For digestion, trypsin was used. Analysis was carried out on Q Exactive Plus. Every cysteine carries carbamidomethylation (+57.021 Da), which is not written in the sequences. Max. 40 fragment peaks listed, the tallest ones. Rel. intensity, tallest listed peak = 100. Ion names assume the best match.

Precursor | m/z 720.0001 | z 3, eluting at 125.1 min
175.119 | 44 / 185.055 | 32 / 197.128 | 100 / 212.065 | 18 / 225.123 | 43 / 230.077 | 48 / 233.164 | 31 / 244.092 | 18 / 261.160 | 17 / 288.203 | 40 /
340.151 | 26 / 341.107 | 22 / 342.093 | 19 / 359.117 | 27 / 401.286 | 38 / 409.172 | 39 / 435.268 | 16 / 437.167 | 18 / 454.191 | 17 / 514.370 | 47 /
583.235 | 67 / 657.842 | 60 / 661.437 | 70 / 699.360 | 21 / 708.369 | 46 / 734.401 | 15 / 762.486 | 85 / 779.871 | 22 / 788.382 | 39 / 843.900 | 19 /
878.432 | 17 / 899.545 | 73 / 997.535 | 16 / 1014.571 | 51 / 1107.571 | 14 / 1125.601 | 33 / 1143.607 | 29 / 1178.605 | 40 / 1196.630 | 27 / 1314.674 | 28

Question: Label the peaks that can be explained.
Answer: y1 175.119; a2 197.128; b2 225.123; internal-DN 230.077; internal-FL-CO 233.164; internal-NE 244.092; internal-FL 261.160; y2 288.203; b3 340.151; internal-DNE-H2O 341.107; internal-DNE 359.117; y3 401.286; b4-NH3 437.167; b4 454.191; y4 514.370; b5 583.235; y11^2+ 657.842; y5 661.437; y12-H2O^2+ 699.360; y12^2+ 708.369; y6 762.486; y13-NH3^2+ 779.871; y13^2+ 788.382; y14-H2O^2+ 843.900; y7 899.545; y8 1014.571; y9-H2O 1125.601; y9 1143.607; y11 1314.674

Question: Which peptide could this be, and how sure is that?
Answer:
#1 (pyro)-QIDNECTGNEDHTFLILR, probability 0.99

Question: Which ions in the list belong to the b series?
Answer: b2, b3, b4 and b5.

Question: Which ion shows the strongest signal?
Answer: It is a2 at m/z 197.128: the first 2 residues (QI), charge 1+, minus CO.

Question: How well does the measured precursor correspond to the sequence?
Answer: Calculated m/z 720.0005 implies an error of -0.6 ppm.